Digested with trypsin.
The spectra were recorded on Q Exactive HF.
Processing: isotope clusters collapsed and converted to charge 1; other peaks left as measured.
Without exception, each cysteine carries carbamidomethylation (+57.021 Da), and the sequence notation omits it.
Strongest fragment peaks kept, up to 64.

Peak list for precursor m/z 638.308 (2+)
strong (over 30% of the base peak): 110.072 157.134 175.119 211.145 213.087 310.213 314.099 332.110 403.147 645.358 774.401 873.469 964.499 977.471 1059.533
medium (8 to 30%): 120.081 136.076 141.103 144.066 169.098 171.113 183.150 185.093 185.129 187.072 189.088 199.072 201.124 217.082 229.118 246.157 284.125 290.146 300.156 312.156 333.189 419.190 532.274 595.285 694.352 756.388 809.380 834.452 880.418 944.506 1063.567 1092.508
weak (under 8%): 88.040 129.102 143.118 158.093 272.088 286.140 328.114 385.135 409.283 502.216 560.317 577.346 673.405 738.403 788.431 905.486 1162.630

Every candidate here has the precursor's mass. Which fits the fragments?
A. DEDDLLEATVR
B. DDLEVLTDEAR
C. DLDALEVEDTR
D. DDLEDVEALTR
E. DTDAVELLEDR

DTDAVELLEDR, labeled E.

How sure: 0.99
Peaks accounted for:
ion	m/z
a1	88.040
internal AV-28	143.118
y1-17	158.093
internal AV	171.113
y1	175.119
internal DA	187.072
a2	189.088
b2-18	199.072
internal VE-28	201.124
b2	217.082
internal VE	229.118
internal DAV	286.140
y2	290.146
internal AVE	300.156
b3-18	314.099
b3	332.110
b4-18	385.135
b4	403.147
y3	419.190
b5	502.216
y4	532.274
y5	645.358
y6-18	756.388
y6	774.401
y7	873.469
y8	944.506
y9	1059.533